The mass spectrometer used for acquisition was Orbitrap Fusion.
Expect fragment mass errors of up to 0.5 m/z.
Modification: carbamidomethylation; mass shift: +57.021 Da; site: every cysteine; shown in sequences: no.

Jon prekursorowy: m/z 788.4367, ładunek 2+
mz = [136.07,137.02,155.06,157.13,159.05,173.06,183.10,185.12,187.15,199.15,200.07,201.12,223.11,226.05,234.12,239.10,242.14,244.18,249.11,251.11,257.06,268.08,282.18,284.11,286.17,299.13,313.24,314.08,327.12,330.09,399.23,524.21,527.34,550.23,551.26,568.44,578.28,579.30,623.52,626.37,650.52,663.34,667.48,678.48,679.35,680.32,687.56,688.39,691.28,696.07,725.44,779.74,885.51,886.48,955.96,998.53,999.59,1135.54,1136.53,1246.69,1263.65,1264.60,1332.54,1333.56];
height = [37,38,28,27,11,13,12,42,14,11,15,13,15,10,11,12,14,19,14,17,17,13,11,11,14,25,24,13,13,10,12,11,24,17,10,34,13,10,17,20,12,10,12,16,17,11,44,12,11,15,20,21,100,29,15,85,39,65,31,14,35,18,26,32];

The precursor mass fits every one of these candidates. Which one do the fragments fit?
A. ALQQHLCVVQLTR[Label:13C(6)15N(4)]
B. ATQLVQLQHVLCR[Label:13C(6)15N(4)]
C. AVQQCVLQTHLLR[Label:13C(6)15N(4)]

Answer: A, ALQQHLCVVQLTR[Label:13C(6)15N(4)].

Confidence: 0.99
Identified fragments: 286.17 = y2 | 399.23 = y3 | 527.34 = y4 | 626.37 = y5 | 725.44 = y6 | 885.51 = y7 | 998.53 = y8 | 1135.54 = y9 | 568.44 = y9(2+) | 1263.65 = y10 | 313.24 = b3 | 578.28 = b5 | 691.28 = b6 | 1246.69 = y10-NH3 | 157.13 = a2 | 550.23 = a5 | 663.34 = a6 | 185.12 = y1 or b2 | 687.56 = y11-H2O(2+) or b12-H2O(2+) | 886.48 = y7 M+1 | 999.59 = y8 M+1 | 1136.53 = y9 M+1 | 1264.60 = y10 M+1